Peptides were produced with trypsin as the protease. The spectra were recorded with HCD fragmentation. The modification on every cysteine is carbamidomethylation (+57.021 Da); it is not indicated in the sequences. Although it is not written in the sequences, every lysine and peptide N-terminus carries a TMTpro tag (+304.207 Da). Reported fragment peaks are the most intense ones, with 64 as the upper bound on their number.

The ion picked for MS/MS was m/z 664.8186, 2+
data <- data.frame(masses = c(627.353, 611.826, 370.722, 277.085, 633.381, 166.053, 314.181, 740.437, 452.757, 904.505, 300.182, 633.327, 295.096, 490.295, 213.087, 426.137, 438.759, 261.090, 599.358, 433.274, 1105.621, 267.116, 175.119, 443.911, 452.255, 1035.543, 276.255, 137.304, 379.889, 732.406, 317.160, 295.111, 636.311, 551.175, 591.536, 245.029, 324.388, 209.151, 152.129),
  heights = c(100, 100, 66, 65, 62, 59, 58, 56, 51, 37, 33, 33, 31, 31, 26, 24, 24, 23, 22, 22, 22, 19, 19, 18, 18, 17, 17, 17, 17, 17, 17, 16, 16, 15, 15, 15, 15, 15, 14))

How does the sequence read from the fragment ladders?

The precursor is at m/z 664.8186, its charge is 2+, and its neutral mass is 1327.623 Da.

From the C-terminus, the y series, with water plus one proton (19.018) as its origin:
y1 166.053: +147.035 = M(+15.99)
y2 295.096: +129.043 = E
y3 426.137: +131.041 = M
The gap from the last y ion to the whole peptide (MH+) is 902.49, which corresponds to a gap of unknown composition

Start at 1.007 (a proton) and follow the b series from the N-terminus:
b1 433.274: +432.267 = Q with the terminal +304.21
b2 490.295: +57.021 = G
b3 627.353: +137.058 = H
b4 740.437: +113.084 = L/I

b 740.437 plus y 426.137 differs from the neutral mass plus two protons by 163.06 = Y

With a calculated mass of 1327.623 Da, QGHIYMEM[Oxidation] is the matched peptide. The mass differences alone cannot distinguish L from I.

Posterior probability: 99%
Annotated peaks:
166.053 → y1
277.085 → y2-H2O
295.096 → y2
370.722 → b4 2+
426.137 → y3
433.274 → b1
452.255 → b5 2+
490.295 → b2
599.358 → a3
627.353 → b3
740.437 → b4